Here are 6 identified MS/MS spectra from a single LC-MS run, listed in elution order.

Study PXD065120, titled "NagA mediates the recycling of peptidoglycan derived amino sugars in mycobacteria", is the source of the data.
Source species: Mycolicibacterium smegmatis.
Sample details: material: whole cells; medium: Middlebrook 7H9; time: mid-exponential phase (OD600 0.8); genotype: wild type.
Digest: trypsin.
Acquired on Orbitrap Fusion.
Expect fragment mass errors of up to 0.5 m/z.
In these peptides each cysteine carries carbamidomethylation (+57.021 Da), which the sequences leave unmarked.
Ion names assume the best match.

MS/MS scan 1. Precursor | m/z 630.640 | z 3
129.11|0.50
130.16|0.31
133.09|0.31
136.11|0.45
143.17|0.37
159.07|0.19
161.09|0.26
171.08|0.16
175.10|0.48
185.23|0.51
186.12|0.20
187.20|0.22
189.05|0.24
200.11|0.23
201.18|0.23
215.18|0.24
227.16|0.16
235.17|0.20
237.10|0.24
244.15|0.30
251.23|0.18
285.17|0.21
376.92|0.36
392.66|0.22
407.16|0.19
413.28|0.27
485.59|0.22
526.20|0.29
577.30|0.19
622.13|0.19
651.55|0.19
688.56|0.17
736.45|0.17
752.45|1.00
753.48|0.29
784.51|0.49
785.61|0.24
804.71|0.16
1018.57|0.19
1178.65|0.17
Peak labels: 413.28 = y3; 752.45 = y6; 376.92 = y6^2+; 1178.65 = y11; 189.05 = b2; 175.10 = b3^2+; 129.11 = y1-H2O; 171.08 = b2-H2O; 161.09 = a2; 526.20 = y4 or y9^2+; 136.11 = imm(Y); 753.48 = y6 isotope
What it could be: {"STCTYVGAANLPELHEK": 0.90}

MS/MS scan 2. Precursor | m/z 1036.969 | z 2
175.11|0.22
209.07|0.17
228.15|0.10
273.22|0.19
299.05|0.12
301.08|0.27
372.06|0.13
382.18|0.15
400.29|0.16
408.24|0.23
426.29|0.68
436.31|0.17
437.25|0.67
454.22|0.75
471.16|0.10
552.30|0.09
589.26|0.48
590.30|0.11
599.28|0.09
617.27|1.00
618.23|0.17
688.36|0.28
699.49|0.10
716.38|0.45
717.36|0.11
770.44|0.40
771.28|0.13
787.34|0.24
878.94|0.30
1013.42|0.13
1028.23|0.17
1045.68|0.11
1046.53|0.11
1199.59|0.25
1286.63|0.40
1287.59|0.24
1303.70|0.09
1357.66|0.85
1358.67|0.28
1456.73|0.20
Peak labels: 175.11 = y1; 437.25 = y3; 552.30 = y4; 699.49 = y5; 770.44 = y6; 1013.42 = y8; 1199.59 = y10; 1286.63 = y11; 1357.66 = y12; 1456.73 = y13; 878.94 = y15^2+; 454.22 = b5; 617.27 = b6; 716.38 = b7; 787.34 = b8; 1303.70 = b13; 228.15 = b3-H2O; 299.05 = b4-H2O; 436.31 = b5-H2O; 599.28 = b6-H2O; 426.29 = a5; 589.26 = a6; 688.36 = a7; 1028.23 = parent-H2O^2+; 618.23 = b6 isotope; 717.36 = b7 isotope; 771.28 = y6 isotope; 1287.59 = y11 isotope; 1358.67 = y12 isotope
What it could be: {"SGTAHYVASGEQDAFDYVR": 0.99}

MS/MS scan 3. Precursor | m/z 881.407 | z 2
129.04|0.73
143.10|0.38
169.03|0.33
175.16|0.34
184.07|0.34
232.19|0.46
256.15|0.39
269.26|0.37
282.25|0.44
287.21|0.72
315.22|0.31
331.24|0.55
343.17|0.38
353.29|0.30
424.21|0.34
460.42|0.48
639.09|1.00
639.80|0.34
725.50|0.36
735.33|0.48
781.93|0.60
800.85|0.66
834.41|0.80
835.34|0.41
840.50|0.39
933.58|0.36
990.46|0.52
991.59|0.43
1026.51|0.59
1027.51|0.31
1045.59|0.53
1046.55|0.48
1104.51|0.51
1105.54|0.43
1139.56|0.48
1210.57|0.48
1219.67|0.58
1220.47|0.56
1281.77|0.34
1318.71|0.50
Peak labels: 175.16 = y1; 232.19 = y2; 331.24 = y3; 460.42 = y4; 735.33 = y6; 834.41 = y7; 933.58 = y8; 990.46 = y9; 1104.51 = y10; 1219.67 = y11; 1318.71 = y12; 315.22 = b4; 184.07 = b3-H2O; 287.21 = a4; 835.34 = y7 isotope; 1105.54 = y10 isotope; 1220.47 = y11 isotope
What it could be: {"GSGIEVDNGVVCDEVGR": 0.99}

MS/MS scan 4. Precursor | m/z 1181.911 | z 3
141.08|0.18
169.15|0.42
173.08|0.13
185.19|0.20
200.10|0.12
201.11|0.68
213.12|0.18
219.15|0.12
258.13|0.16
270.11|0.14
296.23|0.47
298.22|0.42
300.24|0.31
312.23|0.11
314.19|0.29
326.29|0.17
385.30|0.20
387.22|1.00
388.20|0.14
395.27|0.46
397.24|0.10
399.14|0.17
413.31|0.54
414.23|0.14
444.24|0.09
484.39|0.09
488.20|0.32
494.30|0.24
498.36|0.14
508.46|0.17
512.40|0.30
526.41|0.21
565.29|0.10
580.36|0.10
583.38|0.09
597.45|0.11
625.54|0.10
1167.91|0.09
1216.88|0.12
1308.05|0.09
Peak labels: 219.15 = y2; 387.22 = y4; 488.20 = y5; 1216.88 = y26^2+; 201.11 = b2; 314.19 = b3; 413.31 = b4; 526.41 = b5; 625.54 = b6; 296.23 = b3-H2O; 395.27 = b4-H2O; 508.46 = b5-H2O; 173.08 = a2; 385.30 = a4; 498.36 = a5; 597.45 = a6; 388.20 = y4 isotope; 414.23 = b4 isotope
What it could be: {"ISLVLVAEESAESAESAGDKGAEKAEGAAADVTPAEA": 0.90}

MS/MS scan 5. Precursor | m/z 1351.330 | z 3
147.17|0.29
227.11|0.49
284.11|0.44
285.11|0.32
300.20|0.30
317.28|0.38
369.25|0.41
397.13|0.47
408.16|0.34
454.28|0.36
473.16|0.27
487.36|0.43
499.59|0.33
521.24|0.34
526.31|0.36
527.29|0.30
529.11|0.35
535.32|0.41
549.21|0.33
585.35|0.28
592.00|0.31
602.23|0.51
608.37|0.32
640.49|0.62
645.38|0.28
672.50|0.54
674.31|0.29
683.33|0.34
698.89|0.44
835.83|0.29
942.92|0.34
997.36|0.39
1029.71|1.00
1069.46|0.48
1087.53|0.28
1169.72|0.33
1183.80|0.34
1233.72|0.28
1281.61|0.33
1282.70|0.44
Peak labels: 147.17 = y1; 317.28 = y3; 454.28 = y4; 672.50 = y6; 1233.72 = y11; 674.31 = y12^2+; 408.16 = b4; 521.24 = b5; 1069.46 = b10; 535.32 = b10^2+; 592.00 = b11^2+; 1281.61 = b12; 698.89 = b13^2+
What it could be: {"NVGHLM(+15.99)TNDAIVDADGNEIPEGIQDALFTSLIAM(+15.99)HGLK": 0.90}

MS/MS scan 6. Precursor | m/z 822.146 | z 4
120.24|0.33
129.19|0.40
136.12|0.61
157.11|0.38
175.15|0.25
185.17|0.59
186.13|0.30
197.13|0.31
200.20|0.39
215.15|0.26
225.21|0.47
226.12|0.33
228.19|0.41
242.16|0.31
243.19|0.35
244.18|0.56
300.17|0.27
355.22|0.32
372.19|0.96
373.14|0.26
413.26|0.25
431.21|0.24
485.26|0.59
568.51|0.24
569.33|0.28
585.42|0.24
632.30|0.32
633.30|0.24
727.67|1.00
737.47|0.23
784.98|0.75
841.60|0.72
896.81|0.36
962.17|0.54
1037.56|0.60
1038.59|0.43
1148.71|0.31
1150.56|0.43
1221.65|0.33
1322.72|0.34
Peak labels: 175.15 = y1; 737.47 = y6; 1322.72 = y11; 784.98 = y13^2+; 841.60 = y14^2+; 962.17 = y16^2+; 185.17 = b2; 228.19 = a3; 157.11 = a2 or y1-H2O; 120.24 = imm(F)
What it could be: {"ALANFLFGDDDALIQIDMGEFHDRFTASR": 0.90}